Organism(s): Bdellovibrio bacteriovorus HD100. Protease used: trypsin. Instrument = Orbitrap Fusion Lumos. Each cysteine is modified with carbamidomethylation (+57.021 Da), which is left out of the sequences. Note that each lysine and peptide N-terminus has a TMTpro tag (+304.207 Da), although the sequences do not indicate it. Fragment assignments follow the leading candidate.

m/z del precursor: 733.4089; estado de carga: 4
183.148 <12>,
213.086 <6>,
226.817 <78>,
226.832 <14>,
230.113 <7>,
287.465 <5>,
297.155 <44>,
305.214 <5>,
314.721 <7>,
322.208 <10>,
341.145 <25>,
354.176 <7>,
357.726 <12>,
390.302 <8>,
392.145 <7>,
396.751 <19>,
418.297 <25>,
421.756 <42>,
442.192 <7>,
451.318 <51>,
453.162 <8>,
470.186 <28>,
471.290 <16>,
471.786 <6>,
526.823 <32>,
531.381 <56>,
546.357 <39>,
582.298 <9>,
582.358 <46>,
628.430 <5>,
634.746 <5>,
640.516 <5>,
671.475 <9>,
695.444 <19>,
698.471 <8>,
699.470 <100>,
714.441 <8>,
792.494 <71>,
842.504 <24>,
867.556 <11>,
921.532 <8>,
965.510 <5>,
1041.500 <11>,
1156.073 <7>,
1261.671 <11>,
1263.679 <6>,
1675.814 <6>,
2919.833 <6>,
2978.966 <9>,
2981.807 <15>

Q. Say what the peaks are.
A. 213.086 int PD, 297.155 int PAQ, 305.214 intact tag, 341.145 int PDQ, 354.176 int PAQG, 390.302 a1, 392.145 int DFE, 396.751 y4^2, 418.297 b1, 451.318 y1, 470.186 int PDQE, 531.381 b2, 582.358 y2, 628.430 b3, 671.475 a4, 695.444 y3, 699.470 b4, 792.494 y4, 867.556 b6, 921.532 y5, 1261.671 y8

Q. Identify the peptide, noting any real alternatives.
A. ILPAPAQGLDFELPDQEPLMK (99%)

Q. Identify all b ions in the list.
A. b1, b2, b3, b4 and b6.

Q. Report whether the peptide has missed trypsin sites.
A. Zero missed sites.